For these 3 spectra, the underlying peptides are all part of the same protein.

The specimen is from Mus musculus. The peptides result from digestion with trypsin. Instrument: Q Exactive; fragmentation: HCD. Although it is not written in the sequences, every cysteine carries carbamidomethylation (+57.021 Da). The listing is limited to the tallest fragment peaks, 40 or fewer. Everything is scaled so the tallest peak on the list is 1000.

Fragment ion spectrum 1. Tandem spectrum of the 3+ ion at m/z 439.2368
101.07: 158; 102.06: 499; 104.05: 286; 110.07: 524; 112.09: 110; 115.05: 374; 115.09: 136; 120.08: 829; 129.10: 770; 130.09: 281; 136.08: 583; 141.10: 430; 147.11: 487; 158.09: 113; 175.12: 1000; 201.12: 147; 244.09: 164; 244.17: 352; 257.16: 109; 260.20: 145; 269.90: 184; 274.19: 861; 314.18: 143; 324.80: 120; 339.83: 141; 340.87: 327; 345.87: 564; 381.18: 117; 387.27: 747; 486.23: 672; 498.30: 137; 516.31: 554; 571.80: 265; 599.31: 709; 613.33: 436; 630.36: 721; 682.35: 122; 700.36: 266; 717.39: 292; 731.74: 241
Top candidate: K(gg)AGDLSNELVR
Assignment confidence: confident, 99%
Fragment assignments:
  102.06 Imm-E
  112.09 Imm-R-NH3
  158.09 y1-NH3
  175.12 y1
  201.12 internal LS
  244.09 internal NE
  257.16 y2-NH3
  274.19 y2
  314.18 b2
  387.27 y3
  486.23 b4
  498.30 y4-H2O
  516.31 y4
  599.31 b5
  613.33 y5-NH3
  630.36 y5
  700.36 y6-NH3
  717.39 y6

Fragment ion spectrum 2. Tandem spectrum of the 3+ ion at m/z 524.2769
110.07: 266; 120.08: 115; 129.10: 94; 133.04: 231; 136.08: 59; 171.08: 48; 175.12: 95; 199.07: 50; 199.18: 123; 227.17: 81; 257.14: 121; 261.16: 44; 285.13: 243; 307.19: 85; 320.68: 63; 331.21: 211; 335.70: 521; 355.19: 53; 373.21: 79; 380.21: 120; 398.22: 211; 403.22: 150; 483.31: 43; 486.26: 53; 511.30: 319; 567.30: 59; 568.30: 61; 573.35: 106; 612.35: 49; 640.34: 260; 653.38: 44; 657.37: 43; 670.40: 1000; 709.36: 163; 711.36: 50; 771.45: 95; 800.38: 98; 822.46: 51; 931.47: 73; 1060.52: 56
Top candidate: HFLIECTPK(gg)GVR
Assignment confidence: confident, 99%
Fragment assignments:
  110.07 Imm-H
  120.08 Imm-F
  133.04 Imm-C(cam)
  175.12 y1
  199.18 internal LI-CO
  227.17 internal LI
  257.14 a2
  261.16 internal FL
  285.13 b2
  320.68 b5^2+
  331.21 y3
  335.70 y5^2+
  380.21 b3-H2O
  398.22 b3
  483.31 a4
  511.30 b4
  573.35 y4
  612.35 a5
  640.34 b5
  653.38 y5-NH3
  670.40 y5
  771.45 y6
  800.38 b6
  931.47 y7
  1060.52 y8

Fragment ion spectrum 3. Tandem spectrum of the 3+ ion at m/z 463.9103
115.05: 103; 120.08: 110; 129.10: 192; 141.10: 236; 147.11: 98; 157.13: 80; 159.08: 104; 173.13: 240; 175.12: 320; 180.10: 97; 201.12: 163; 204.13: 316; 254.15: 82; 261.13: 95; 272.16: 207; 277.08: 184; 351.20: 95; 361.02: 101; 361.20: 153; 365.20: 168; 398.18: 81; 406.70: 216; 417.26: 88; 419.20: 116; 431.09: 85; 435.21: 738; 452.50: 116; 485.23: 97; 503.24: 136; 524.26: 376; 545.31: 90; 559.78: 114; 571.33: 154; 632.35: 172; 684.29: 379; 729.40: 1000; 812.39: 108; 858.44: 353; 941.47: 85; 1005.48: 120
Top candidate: ISALM(ox)EPSQK(gg)R
Assignment confidence: confident, 99%
Fragment assignments:
  159.08 internal SA
  173.13 a2
  175.12 y1
  201.12 b2
  254.15 b3-H2O
  261.13 internal LM(ox)
  272.16 b3
  277.08 internal M(ox)E
  365.20 y5^2+
  417.26 y2
  419.20 internal SALM(ox)
  503.24 y7^2+
  545.31 y3
  559.78 y8^2+
  632.35 y4
  729.40 y5
  858.44 y6
  1005.48 y7

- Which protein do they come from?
  Tensin-3 (Tns3, Q5SSZ5).

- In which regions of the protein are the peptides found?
  ISALMEPSQKR (148-158), KAGDLSNELVR (1220-1230), HFLIECTPKGVR (1231-1242).

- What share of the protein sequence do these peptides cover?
  Coverage = 34/1440 residues = 2%.